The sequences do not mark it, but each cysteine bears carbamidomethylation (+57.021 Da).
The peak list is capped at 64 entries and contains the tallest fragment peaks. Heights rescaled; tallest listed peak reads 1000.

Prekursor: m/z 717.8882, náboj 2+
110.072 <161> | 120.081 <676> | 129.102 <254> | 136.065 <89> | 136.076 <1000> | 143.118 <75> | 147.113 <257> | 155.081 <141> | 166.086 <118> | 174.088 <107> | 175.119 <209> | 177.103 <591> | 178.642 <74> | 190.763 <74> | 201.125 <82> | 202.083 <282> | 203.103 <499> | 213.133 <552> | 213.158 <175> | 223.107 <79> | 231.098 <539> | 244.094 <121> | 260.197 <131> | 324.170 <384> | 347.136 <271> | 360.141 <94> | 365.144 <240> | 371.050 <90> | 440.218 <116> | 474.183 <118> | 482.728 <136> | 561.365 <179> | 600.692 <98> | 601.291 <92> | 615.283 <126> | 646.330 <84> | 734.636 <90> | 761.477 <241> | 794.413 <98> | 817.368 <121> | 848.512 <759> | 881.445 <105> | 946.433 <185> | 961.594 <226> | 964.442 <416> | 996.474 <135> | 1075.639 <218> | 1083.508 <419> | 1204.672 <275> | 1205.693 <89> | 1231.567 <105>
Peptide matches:
  TEENLSTVTSIIK 99%
Modifications: none
Chemical formula: C61H107N15O24
Error: +0.4 ppm
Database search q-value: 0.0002
From protein: HERV-H LTR-associating 2b, tandem duplicate 2 (hhla2b.2, A0ACD6B705)
Species: Danio rerio
Observed mass: 1433.762 Da
Annotated peaks: 129.10: y(1)-18, 147.11: y(1), 203.10: a(2), 231.10: b(2), 260.20: y(2), 360.14: b(3), 474.18: b(4), 561.37: y(5), 761.48: y(7), 848.51: y(8), 961.59: y(9), 1075.64: y(10), 1204.67: y(11)

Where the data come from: The sample was sourced from Danio rerio. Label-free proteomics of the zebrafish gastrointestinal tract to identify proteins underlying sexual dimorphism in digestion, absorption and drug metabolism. Conditions of this sample: material: gastrointestinal tract. The digesting enzyme was trypsin. Mass spectrometer: Q Exactive HF. Fragmentation method: HCD.